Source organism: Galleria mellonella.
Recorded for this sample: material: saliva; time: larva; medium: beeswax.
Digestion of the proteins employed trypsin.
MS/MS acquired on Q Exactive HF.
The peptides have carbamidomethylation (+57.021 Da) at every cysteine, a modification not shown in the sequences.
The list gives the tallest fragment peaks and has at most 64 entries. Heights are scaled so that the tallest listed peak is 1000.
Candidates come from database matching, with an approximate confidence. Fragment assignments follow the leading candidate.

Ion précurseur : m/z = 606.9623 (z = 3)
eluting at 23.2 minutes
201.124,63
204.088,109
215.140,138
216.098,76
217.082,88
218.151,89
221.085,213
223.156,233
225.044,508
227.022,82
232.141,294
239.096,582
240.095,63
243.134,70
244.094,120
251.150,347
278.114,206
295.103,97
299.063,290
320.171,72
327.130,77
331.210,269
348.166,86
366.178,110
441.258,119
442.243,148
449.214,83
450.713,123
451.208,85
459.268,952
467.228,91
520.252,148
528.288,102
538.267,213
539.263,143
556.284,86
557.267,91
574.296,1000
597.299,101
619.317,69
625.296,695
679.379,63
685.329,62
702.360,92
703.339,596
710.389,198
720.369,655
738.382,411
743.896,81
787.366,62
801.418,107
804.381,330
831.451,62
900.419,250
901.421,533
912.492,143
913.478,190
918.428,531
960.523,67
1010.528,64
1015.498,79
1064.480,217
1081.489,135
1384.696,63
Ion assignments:
| m/z | ion |
|---|---|
| 232.14 | y2 |
| 331.21 | y3 |
| 459.27 | y4 |
| 574.30 | y5 |
| 703.34 | y6 |
| 804.38 | y7 |
| 918.43 | y8 |
| 1081.49 | y9 |
| 251.15 | b2 |
| 366.18 | b3 |
| 467.23 | b4 |
| 538.27 | b5 |
| 625.30 | b6 |
| 738.38 | b7 |
| 1015.50 | b9 |
| 441.26 | y4-H2O |
| 442.24 | y4-NH3 |
| 556.28 | y5-H2O |
| 557.27 | y5-NH3 |
| 685.33 | y6-H2O |
| 787.37 | y7-NH3 |
| 900.42 | y8-H2O |
| 450.71 | y8-H2O²⁺ |
| 451.21 | y8-NH3²⁺ |
| 1064.48 | y9-NH3 |
| 348.17 | b3-H2O |
| 449.21 | b4-H2O |
| 520.25 | b5-H2O |
| 720.37 | b7-H2O |
| 223.16 | a2 |
| 597.30 | a6 |
| 710.39 | a7 |
| 201.12 | int. SI |
| 216.10 | int. NT |
| 217.08 | int. DT |
| 244.09 | int. DQ |
| 278.11 | int. YN |
Candidates:
  HIDTASIYNTEDQVGR, probability 0.99
PTMs: none | Error: +5.9 ppm | Matched intensity: 69% | Bonds covered: 13 of 15 | Protein: Aldo-keto reductase AKR2E4-like (LOC113514035, A0ABM3N0R4) | Protein positions: 75-90 | Protein's organism: Galleria mellonella | Precursor neutral mass: 1817.865 Da | Order not fixed by the main ion series: H1-I2, G15-R16